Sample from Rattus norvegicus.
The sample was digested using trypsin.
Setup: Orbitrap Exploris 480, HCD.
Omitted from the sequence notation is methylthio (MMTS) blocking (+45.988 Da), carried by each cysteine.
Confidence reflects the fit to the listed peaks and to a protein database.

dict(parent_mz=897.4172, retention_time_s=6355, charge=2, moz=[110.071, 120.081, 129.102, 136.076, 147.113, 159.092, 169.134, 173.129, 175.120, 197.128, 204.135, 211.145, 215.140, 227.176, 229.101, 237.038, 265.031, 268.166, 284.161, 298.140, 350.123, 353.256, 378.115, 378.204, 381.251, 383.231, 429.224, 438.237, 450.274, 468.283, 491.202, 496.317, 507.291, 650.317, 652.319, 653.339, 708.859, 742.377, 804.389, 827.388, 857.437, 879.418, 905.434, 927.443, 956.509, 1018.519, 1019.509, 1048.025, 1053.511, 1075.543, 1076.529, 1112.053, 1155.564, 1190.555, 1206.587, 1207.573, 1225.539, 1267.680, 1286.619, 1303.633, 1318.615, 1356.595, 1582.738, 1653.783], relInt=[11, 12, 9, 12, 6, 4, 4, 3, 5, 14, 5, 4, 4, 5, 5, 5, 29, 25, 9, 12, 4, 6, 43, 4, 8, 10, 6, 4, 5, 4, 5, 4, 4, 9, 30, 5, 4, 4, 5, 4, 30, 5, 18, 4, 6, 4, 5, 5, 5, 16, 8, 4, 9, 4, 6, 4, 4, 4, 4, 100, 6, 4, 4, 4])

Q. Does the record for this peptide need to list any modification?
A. The answer is no.

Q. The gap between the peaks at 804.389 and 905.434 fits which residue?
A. Gap 101.045: threonine (T), residue mass 101.048.

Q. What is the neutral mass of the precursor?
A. 1792.820 Da, calculated as (m/z − 1.00728) × 2.

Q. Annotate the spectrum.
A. y1 175.120, IT-H2O internal 197.128, IP internal 211.145, IT internal 215.140, LI internal 227.176, PM internal 229.101, a2 237.038, b2 265.031, a3 350.123, b3 378.115, b4 491.202, y12++ 652.319, y13++ 708.859, y7 804.389, y8 905.434, y9 1018.519, y10 1075.543, y11 1206.587, y12-NH3 1286.619, y12 1303.633

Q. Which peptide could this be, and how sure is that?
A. DCLIPMGITSENVAER
How sure: near certain
Other candidates: none close

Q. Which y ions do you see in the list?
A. y1, y7, y8, y9, y10, y11, y12 and y13.